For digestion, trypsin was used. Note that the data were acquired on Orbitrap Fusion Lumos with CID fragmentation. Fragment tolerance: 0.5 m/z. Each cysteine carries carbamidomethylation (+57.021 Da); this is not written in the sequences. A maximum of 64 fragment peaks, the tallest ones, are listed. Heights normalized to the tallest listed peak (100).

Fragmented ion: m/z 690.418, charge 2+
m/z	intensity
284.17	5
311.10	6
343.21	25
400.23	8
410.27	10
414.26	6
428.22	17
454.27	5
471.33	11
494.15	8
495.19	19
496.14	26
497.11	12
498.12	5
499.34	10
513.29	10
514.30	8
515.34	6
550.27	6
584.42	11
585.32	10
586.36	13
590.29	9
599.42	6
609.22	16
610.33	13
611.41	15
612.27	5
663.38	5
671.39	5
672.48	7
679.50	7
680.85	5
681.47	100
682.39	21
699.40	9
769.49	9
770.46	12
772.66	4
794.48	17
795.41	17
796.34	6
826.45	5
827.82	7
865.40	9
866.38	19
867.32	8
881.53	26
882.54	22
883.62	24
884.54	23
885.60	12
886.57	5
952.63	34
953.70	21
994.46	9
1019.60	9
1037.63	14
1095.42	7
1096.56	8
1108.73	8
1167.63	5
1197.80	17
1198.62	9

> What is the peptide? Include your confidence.
SAIGVASLPLGAPVK
Confidence in the match: 99%

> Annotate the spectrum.
311.10 b4-H2O
343.21 y3
400.23 a5
410.27 b5-H2O
414.26 y4
428.22 b5
454.27 y5-NH3
471.33 y5
499.34 b6
584.42 y6
586.36 b7
611.41 y13++
663.38 y7-H2O
671.39 a8
699.40 b8
794.48 y8
881.53 y9
952.63 y10
953.70 y10 iso1
1019.60 b12-H2O
1037.63 b12
1108.73 y12

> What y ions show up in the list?
y3, y4, y5, y6, y8, y9, y10, y12 and y13.

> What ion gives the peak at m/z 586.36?
The peak at m/z 586.36 is the ion b7, which here means the first 7 residues (SAIGVAS), charge 1+.